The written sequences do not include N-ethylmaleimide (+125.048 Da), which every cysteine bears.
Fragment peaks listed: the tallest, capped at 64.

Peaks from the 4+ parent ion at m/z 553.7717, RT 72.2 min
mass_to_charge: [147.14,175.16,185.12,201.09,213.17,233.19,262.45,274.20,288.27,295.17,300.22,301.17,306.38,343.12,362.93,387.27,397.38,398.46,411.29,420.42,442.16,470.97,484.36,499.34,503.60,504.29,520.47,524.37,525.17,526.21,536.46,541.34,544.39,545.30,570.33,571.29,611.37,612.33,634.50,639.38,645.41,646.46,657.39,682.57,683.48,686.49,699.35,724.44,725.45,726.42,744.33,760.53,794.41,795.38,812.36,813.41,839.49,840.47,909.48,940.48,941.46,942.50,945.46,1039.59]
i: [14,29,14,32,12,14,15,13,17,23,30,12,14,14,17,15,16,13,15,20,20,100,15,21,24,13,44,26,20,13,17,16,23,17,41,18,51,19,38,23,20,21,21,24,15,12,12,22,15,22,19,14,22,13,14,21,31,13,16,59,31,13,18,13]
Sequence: KPTDGASSSNCVTDISHLVR, 99%
Chemical formula: C91H150N28O34S
Share of listed intensity explained: 53%
Precursor neutral mass: 2211.058 Da
Interpreted peaks: y1 = 175.16 | y2 = 274.20 | y5^2 = 306.38 | y6^2 = 362.93 | y3 = 387.27 | y7^2 = 420.42 | b4 = 442.16 | y8^2 = 470.97 | b5 = 499.34 | y9^2 = 520.47 | y4 = 524.37 | b6 = 570.33 | b6 13C = 571.29 | y5 = 611.37 | y5 13C = 612.33 | y10^2 = 634.50 | b7-18 = 639.38 | b7 = 657.39 | y6 = 724.44 | b8 = 744.33 | y7 = 839.49 | y7 13C = 840.47 | y8 = 940.48 | y8 13C = 941.46 | b10 = 945.46 | y9 = 1039.59

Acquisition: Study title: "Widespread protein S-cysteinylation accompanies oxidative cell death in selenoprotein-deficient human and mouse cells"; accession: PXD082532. Species listed for the study: Homo sapiens and Mus musculus. Sample details: extract: in-gel tryptic digest. The sample was digested using trypsin. The instrument in this experiment was Orbitrap Fusion Lumos; ions were fragmented by HCD. Expect fragment mass errors of up to 0.5 m/z.